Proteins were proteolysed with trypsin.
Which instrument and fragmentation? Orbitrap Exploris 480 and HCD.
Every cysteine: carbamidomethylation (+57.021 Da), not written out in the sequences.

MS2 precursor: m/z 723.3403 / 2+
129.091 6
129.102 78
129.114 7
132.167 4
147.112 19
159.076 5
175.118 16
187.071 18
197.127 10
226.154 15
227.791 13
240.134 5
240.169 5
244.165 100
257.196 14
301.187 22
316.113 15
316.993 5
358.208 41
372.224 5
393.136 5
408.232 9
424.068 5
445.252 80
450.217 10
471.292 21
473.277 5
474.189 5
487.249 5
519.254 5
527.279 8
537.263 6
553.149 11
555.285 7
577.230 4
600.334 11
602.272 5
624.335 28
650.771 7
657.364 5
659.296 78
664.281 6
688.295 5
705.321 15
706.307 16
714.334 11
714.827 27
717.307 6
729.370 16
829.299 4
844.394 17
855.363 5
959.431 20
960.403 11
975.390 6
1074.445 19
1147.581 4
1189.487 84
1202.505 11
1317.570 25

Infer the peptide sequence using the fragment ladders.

The neutral mass calculated from the precursor m/z 723.3403 and charge 2+ is 1444.666 Da.

The y series goes from the C-terminus, and its starting value is water plus a proton (19.018):
y1 147.112: +128.094 = K
y2 244.165: +97.053 = P
y3 301.187: +57.022 = G
y4 358.208: +57.021 = G
y5 471.292: +113.084 = L/I
y6 600.334: +129.042 = E
y7 729.370: +129.036 = E
y8 844.394: +115.024 = D
y9 959.431: +115.037 = D
y10 1074.445: +115.014 = D
y11 1189.487: +115.042 = D
y12 1317.570: +128.083 = K
From the last y ion up to MH+: 128.10 = K

b ions, from the N-terminus, starting at a proton (1.007):
b2 257.196: +256.189 = maybe K + K
b3 372.224: +115.028 = D
b4 487.249: +115.025 = D
b5 602.272: +115.023 = D
b6 717.307: +115.035 = D
b8 975.390: +258.083 = maybe E + E
b? 1202.505: +227.115 = a gap that could be L/I + N, or Q + V
From the last b ion to the whole peptide (MH+, less water): 225.16 = a gap that could be K + P

This spectrum was matched to KKDDDDEEIGGPK, which has a computed mass of 1444.668 Da. The steps do not tell L from I, so the letters chosen there are not shown by the ladders.

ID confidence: firm, 99%
Peak identities: {"y(1) +K": 147.112, "y(2) +P": 244.165, "y(3) +G": 301.187, "y(4) +G": 358.208, "y(5) +I": 471.292, "y(6) +E": 600.334, "y(7) +E": 729.370, "y(8) +D": 844.394, "y(9) +D": 959.431, "y(10) +D": 1074.445, "y(11) +D": 1189.487, "y(12) +K": 1317.570, "y(12)^2": 659.296, "b(2) +KK": 257.196, "b(3) +D": 372.224, "b(4) +D": 487.249, "b(5) +D": 602.272, "b(6) +D": 717.307, "b(8) +EE": 975.390, "b(11) +IGG": 1202.505, "y(1)-18": 129.102, "y(2)-18": 226.154, "y(12)-17^2": 650.771, "b(2)-17": 240.169, "parent-18^2": 714.334, "parent-17^2": 714.827}